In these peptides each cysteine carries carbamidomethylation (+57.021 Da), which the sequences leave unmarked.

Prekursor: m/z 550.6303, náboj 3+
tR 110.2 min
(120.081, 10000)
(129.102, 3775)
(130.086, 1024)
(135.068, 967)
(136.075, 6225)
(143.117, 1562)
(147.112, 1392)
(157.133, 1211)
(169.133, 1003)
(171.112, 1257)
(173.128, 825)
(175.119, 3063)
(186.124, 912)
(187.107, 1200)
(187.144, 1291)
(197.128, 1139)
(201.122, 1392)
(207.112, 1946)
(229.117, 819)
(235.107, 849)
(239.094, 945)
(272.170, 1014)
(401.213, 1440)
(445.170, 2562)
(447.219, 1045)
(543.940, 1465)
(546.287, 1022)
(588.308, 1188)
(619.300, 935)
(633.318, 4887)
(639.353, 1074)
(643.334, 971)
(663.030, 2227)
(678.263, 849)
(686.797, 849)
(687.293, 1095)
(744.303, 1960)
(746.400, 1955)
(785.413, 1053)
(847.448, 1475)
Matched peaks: Imm-F = 120.081 | y1-H2O = 129.102 | y1-NH3 = 130.086 | a2 = 143.117 | y1 = 147.112 | b2 = 171.112 | y4 = 447.219 | y5 = 546.287 | y6 = 633.318 | y7 = 746.400 | b8-H2O = 785.413 | y8 = 847.448
Potential peptides: {"IGIADSVFTISVNGEK": "strong"}
Molecular formula: C73H120N18O25
Error: +1.1 ppm
Explained intensity: 42%
Backbone bonds with an ion: 7 of 15
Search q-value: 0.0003
Species: Bacillus atrophaeus

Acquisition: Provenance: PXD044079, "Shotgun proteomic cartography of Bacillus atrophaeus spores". The biological material was derived from Bacillus atrophaeus ATCC 9372. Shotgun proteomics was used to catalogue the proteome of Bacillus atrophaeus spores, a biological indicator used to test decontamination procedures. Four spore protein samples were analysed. Spore proteins briefly migrated on SDS-PAGE, excised as a single band, trypsin digested, and analysed by LC-MS/MS on a Q Exactive HF. Experimental condition: strain: ATCC 9372; material: spores; extract: SDS-PAGE single band, trypsin digest. Peptides were produced with trypsin as the protease. The instrument was Q Exactive HF.